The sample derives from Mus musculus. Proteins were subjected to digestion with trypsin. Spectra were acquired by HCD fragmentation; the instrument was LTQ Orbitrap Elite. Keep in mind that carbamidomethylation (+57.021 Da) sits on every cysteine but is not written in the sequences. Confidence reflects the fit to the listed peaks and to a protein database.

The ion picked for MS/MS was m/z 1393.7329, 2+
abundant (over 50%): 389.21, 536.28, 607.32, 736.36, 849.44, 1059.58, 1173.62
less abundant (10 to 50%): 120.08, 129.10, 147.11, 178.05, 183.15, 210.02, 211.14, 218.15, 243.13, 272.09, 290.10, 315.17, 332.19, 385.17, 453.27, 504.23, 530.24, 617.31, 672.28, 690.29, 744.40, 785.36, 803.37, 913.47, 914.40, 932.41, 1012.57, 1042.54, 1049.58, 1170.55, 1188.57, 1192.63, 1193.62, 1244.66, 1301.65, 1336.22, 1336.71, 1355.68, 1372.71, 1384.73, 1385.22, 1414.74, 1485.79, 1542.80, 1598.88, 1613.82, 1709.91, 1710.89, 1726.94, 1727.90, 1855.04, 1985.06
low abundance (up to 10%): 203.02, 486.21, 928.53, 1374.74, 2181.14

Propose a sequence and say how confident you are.
DSSITGELEKQLLQANPILEAFGNAK
Est. probability: 99%

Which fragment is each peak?
y10: 1059.58
y6: 607.32
y5: 536.28
y4: 389.21
y7: 736.36
y8: 849.44
y11: 1173.62
y12: 1244.66
y13: 1372.71
y14: 1485.79
b12: 1301.65
precursor-NH3 2+: 1385.22
b11: 1188.57
y1-H2O: 129.10
b13: 1414.74
y15: 1598.88
b7: 690.29
b7-H2O: 672.28
y16: 1726.94
b3-H2O: 272.09
PI-CO internal: 183.15
b9: 932.41
y25 2+ isotope: 1336.71
precursor-H2O 2+: 1384.73
y16-NH3: 1709.91
y3: 332.19
b8-H2O: 785.36
y17: 1855.04
y13-NH3: 1355.68
b11-H2O: 1170.55
b15: 1613.82
b9-H2O: 914.40
b5: 504.23
y2: 218.15
b14: 1542.80
b4-H2O: 385.17
b8: 803.37
PI internal: 211.14
y1: 147.11
b3: 290.10
y3-NH3: 315.17
imm. F: 120.08
y22 2+: 1192.63
EL internal: 243.13
PILE internal: 453.27
y25 2+: 1336.22
y10-NH3: 1042.54
b5-H2O: 486.21

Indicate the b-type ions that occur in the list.
b3, b5, b7, b8, b9, b11, b12, b13, b14 and b15.

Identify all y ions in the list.
y1, y2, y3, y4, y5, y6, y7, y8, y10, y11, y12, y13, y14, y15, y16, y17, y22 and y25.

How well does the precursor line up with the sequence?
theoretical_mz=1393.7322; error=+0.5 ppm.